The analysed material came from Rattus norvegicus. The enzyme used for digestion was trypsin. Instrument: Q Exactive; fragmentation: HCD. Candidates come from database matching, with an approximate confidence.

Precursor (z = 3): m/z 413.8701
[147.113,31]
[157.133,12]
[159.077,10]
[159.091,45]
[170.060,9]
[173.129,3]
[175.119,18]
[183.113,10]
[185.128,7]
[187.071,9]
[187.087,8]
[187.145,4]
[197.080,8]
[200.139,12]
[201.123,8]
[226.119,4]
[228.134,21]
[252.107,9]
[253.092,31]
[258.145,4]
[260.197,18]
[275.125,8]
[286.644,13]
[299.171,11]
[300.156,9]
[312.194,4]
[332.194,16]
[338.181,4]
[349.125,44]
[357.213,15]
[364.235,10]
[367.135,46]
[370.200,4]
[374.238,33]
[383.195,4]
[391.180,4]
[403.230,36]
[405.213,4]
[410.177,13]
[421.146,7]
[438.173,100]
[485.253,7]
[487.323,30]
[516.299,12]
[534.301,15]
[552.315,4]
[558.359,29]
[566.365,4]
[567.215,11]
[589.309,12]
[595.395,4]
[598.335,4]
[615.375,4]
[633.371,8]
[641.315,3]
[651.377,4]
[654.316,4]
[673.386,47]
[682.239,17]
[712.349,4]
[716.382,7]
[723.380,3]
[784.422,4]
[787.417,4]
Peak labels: y(1) = 147.113, internal-AL-CO = 157.133, internal-DA-CO = 159.077, internal-AL = 185.128, internal-DA = 187.071, internal-LN-CO = 200.139, internal-LN = 228.134, b(2) = 253.092, y(2) = 260.197, internal-ALN = 299.171, internal-DAL = 300.156, b(3)-H2O = 349.125, y(3)-NH3 = 357.213, b(3) = 367.135, y(3) = 374.238, a(4) = 410.177, b(4)-NH3 = 421.146, b(4) = 438.173, y(9)-H2O^2 = 485.253, y(4) = 487.323, y(5) = 558.359, b(5) = 567.215, y(6) = 673.386, b(6) = 682.239, y(7)-H2O = 784.422
Top hit: HDNAEDALNLK
Conf.: high
Mods: none
Monoisotopic mass: 1238.5891 Da
Precursor mass error: -0.5 ppm
Share of listed intensity explained: 63%
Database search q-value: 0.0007
Protein's organism: Rattus norvegicus
Precursor neutral mass: 1238.588 Da
Order taken from the database: H1-D2